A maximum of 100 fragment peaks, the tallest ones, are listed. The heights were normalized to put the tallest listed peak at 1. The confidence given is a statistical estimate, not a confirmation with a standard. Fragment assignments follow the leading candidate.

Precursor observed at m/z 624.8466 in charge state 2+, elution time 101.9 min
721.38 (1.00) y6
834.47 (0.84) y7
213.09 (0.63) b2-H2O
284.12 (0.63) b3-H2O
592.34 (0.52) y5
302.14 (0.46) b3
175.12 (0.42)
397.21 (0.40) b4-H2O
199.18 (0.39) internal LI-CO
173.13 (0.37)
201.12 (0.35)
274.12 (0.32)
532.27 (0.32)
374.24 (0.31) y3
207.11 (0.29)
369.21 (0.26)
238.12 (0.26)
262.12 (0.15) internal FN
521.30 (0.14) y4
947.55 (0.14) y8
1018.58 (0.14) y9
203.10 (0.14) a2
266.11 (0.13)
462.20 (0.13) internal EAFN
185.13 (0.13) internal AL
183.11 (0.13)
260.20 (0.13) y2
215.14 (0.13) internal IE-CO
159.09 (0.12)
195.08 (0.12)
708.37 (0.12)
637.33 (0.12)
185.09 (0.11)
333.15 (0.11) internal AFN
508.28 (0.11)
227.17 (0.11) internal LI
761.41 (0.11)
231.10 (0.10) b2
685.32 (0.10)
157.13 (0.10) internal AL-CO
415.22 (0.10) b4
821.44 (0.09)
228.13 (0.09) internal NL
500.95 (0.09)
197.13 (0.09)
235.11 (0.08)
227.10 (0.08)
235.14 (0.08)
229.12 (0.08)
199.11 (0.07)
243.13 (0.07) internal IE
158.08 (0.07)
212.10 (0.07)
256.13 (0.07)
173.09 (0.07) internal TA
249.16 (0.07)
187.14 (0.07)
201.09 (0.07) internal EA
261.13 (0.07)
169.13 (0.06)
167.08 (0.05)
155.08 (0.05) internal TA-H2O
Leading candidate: ETALIEAFNLK - confident
Mods: none
Calculated monoisotopic mass: 1247.6762 Da
Precursor error: +2.0 ppm
Intensity explained: 60%
Backbone bonds with an ion: 8 of 10
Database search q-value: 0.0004
Precursor neutral mass: 1247.679 Da
Order not shown by the fragments: E1-T2, L10-K11

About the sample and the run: Digestion protease: trypsin. Source instrument: Q Exactive.